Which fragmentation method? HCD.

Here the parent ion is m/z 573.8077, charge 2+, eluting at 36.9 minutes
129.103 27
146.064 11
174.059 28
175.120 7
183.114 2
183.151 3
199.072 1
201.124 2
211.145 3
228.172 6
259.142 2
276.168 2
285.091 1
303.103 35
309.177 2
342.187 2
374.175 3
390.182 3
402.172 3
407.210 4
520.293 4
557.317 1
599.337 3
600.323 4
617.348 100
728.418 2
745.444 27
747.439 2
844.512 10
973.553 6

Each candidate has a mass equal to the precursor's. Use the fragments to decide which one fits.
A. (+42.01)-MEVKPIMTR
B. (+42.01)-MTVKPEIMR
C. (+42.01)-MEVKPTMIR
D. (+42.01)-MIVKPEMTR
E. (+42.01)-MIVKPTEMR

Option A. Matched b and y ions: 12 for A, 4 for B, 10 for C, 5 for D and 3 for E.

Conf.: 99%
What each peak is:
175.120: y1
276.168: y2
407.210: y3
520.293: y4
617.348: y5
309.177: y5++
745.444: y6
844.512: y7
973.553: y8
174.059: b1
303.103: b2
402.172: b3
259.142: y2-NH3
390.182: y3-NH3
599.337: y5-H2O
600.323: y5-NH3
728.418: y6-NH3
285.091: b2-H2O
146.064: a1
374.175: a3
183.151: int(PI-CO)
211.145: int(PI)
228.172: int(VK)
342.187: int(PIM)